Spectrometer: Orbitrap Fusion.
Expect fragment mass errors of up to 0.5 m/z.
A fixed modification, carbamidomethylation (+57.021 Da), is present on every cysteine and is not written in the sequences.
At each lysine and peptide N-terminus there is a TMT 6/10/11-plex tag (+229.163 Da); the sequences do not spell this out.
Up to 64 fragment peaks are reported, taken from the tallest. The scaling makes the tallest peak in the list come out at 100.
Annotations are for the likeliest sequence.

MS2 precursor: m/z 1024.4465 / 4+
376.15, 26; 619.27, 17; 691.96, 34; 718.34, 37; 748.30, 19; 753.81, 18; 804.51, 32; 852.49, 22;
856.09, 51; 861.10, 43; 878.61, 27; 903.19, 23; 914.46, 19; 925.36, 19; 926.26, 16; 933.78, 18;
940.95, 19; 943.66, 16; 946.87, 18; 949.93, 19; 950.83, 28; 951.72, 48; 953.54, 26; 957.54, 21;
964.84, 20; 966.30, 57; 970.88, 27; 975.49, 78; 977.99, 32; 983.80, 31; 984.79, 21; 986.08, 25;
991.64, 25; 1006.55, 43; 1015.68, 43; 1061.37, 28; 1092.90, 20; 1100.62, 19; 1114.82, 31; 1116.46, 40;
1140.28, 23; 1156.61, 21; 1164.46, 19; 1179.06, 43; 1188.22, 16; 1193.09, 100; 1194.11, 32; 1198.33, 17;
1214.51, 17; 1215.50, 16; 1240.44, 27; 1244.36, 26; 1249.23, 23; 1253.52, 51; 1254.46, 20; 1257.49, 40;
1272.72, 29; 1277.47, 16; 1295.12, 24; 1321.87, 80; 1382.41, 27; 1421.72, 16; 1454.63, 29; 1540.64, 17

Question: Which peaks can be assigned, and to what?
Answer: 376.15 (y1 +K), 619.27 (y3 +NE), 748.30 (y4 +E), 718.34 (y10^2), 753.81 (y11^2 +A), 804.51 (y12^2 +T), 861.10 (y13^2 +L), 1164.46 (y18^2), 1193.09 (y19^2 +G), 1257.49 (y20^2 +E), 1321.87 (y21^2 +Q), 1421.72 (y23^2 +EA), 1140.28 (b7), 1253.52 (b8 +I), 1382.41 (b9 +E), 691.96 (b9^2), 856.09 (b12^2 +AQE), 1114.82 (b17^2), 1188.22 (b18^2 +F), 1295.12 (b20^2 +LT), 957.54 (b15-H3PO4^2), 1179.06 (b18-H2O^2), 1006.55 (y6 or b15^2), 1254.46 (b8+i)

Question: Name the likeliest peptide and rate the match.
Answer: EDIES[+79.9663]QEIEAQEGEDDTFLTAQDGEEEENEK
Match probability: 98%

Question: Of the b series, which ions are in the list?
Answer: b7, b8, b9, b12, b17, b18 and b20.

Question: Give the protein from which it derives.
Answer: SAFB-like transcription modulator (SLTM, Q9NWH9), residues 166 to 196.